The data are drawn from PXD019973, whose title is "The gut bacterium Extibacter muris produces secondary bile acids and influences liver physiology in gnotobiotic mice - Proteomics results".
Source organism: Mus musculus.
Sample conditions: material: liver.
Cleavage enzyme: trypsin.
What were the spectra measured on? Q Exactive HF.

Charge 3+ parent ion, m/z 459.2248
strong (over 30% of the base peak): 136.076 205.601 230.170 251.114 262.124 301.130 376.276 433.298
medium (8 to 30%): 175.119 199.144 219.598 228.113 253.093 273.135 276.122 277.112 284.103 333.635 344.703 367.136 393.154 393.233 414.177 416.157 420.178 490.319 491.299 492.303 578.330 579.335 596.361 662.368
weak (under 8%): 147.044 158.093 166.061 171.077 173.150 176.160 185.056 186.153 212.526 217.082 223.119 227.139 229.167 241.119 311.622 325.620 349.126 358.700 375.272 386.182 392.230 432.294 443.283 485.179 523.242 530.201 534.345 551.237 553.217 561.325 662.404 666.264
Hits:
1. (ac)-AHYHDNYGK(tmt), 0.99
Mods: acetylation on the N-terminus and a TMT 6/10/11-plex tag on K9
Precursor error: +0.4 ppm
Bond coverage: 7 of 8
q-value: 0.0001
From protein: Uricase (Uox, P25688)
Protein positions: 2-10
Residues whose order the peaks leave open: A1-H2
Fragment annotation:
136.076 → immonium Y
223.119 → a2
230.170 → intact tag
251.114 → b2
253.093 → internal HD
273.135 → internal HY-CO
276.122 → b4++
301.130 → internal HY
333.635 → b5++
367.136 → internal HDN
376.276 → y1
386.182 → a3
414.177 → b3
416.157 → internal YHD
433.298 → y2
523.242 → a4
530.201 → internal YHDN
551.237 → b4
553.217 → internal HYHD
579.335 → y3-NH3
596.361 → y3
666.264 → b5